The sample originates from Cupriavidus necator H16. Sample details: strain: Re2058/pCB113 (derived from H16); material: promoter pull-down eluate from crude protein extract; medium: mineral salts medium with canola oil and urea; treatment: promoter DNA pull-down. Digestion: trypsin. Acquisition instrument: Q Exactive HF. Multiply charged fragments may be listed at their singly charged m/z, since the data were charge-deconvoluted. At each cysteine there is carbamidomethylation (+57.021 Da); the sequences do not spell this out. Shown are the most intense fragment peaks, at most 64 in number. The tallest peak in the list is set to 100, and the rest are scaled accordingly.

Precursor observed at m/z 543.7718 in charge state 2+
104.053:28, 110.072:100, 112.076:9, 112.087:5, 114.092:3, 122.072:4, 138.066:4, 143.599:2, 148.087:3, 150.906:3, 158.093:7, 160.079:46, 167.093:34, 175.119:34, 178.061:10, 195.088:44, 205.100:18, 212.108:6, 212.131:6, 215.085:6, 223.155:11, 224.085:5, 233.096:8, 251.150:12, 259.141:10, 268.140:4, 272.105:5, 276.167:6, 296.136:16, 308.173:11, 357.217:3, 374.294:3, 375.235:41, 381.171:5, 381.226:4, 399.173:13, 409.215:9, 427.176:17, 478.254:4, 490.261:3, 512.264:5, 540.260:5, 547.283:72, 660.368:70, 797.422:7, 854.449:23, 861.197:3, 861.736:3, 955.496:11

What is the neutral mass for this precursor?
Taking the proton mass 1.00728 off the m/z and then multiplying by 2 gives 1085.529 Da.

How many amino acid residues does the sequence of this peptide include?
10 residues.

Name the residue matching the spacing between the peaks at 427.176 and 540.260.
It works out to 113.084, which fits leucine or isoleucine (L/I) (residue mass 113.084).

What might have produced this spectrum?
MTGHLGDVTR (prob. 0.99)

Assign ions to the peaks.
175.119  y1
276.167  y2
375.235  y3
490.261  y4
547.283  y5
660.368  y6
797.422  y7
854.449  y8
955.496  y9
478.254  y9++
233.096  b2
427.176  b4
540.260  b5
158.093  y1-NH3
259.141  y2-NH3
215.085  b2-H2O
272.105  b3-H2O
205.100  a2
512.264  a5
167.093  int(GH-CO)
195.088  int(GH)
223.155  int(HL-CO)
251.150  int(HL)
296.136  int(TGH)
308.173  int(GHL)
104.053  immonium M
110.072  immonium H
112.087  immonium R-NH3

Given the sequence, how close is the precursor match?
The calculated value is m/z 543.7717, and the resulting error is +0.2 ppm.

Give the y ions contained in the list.
y1, y2, y3, y4, y5, y6, y7, y8 and y9.

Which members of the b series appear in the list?
b2, b4 and b5.